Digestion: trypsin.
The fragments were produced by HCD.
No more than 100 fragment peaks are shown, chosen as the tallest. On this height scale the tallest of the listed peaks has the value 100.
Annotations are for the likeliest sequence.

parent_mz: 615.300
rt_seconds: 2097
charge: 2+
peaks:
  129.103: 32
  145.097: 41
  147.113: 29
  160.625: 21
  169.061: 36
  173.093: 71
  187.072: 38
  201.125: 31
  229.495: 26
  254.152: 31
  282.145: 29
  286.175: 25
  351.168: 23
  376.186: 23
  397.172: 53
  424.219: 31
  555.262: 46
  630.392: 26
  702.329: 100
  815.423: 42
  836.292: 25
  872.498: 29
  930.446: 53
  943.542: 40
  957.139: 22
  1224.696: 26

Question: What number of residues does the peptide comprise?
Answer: Residues: 10.

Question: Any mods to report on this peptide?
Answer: No, there is none to report.

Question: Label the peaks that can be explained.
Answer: 147.113 y1 +K, 424.219 y3 +NY, 555.262 y4 +M, 702.329 y5 +F, 815.423 y6 +L, 930.446 y7 +D, 187.072 b2 +EG, 129.103 y1-H2O, 169.061 b2-H2O, 282.145 b3-H2O, 397.172 b4-H2O, 376.186 internal-DLF

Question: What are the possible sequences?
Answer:
1) EGIDLFMNYK	0.99

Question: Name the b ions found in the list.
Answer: b2.

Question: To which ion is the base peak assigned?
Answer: The ion at m/z 702.329 is y5, corresponding to the last 5 residues (FMNYK), charge 1+.

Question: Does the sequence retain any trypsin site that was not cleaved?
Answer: Missed cleavages: none.